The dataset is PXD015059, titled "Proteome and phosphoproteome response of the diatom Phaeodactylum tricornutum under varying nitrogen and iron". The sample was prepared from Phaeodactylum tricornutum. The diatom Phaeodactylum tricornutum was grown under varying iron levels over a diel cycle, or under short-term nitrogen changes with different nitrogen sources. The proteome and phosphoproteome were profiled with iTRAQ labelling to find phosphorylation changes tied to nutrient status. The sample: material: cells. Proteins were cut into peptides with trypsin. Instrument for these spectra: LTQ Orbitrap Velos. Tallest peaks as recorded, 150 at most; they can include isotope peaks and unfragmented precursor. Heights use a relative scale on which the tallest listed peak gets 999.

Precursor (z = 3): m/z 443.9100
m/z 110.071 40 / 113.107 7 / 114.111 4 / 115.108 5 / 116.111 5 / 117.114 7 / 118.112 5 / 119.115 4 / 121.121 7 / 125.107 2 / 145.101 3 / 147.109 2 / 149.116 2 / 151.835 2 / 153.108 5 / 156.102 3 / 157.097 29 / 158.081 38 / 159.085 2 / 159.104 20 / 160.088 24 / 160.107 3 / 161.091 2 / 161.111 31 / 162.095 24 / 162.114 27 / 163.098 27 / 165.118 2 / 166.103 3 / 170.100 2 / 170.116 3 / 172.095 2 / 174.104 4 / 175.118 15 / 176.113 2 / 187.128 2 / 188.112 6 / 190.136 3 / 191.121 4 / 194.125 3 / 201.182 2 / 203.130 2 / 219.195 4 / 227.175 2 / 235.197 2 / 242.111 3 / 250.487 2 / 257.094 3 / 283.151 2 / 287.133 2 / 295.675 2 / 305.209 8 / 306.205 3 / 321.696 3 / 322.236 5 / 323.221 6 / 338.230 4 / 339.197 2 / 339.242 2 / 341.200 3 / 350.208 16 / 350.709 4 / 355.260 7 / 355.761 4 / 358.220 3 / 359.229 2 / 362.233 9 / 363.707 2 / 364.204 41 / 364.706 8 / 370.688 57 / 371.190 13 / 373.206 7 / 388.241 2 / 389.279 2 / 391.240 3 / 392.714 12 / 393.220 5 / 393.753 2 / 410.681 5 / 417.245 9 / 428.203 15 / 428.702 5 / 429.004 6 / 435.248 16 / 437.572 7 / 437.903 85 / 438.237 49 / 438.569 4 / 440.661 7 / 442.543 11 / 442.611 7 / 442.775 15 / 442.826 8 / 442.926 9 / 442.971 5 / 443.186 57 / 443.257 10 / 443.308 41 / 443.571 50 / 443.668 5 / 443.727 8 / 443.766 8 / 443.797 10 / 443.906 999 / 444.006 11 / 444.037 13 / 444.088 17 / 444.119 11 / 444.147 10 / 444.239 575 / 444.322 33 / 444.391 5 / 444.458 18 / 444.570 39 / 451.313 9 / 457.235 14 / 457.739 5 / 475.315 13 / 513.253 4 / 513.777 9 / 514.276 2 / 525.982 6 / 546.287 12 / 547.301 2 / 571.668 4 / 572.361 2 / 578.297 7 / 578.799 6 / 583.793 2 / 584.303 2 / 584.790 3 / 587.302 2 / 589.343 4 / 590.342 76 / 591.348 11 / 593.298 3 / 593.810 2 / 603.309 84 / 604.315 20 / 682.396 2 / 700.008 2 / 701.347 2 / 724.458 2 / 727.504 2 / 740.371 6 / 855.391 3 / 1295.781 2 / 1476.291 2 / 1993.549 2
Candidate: [iTRAQ8plex]-GLDHGELER
Confidence: confident
Close rivals: none
Molecular formula: C49[13C]7H92N17[15N]O19
Monoisotopic mass: 1328.6991 Da
Matched intensity: 53%
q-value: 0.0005
Source protein: Glutamate/phenylalanine/leucine/valine/L-tryptophan dehydrogenase C-terminal domain-containing protein (PHATRDRAFT_45239, B7FWY4)
Species: Phaeodactylum tricornutum
Annotated peaks:
- 175.12: y1+
- 417.25: y3+
- 546.29: y4+
- 603.31: y5+
- 740.37: y6+
- 370.69: y6++
- 855.39: y7+
- 428.20: y7++
- 362.23: b1+
- 475.32: b2+
- 590.34: b3+
- 364.20: b4++
- 392.71: b5++
- 457.24: b6++
- 513.78: b7++
- 578.30: b8++
- 287.13: y2-NH3+
- 437.90: precursor-H2O+++
- 443.91: precursor+++
- 110.07: H immonium
- 305.21: intact tag
- 113.11: reporter
- 114.11: reporter
- 115.11: reporter
- 116.11: reporter
- 117.11: reporter
- 118.11: reporter
- 119.12: reporter
- 121.12: reporter
- 364.71: b4++ isotope
- 371.19: y6++ isotope
- 428.70: y7++ isotope
- 438.24: precursor-H2O+++ isotope
- 438.57: precursor-H2O+++ 2nd isotope
- 457.74: b6++ isotope
- 514.28: b7++ isotope
- 578.80: b8++ isotope
- 591.35: b3+ isotope
- 604.32: y5+ isotope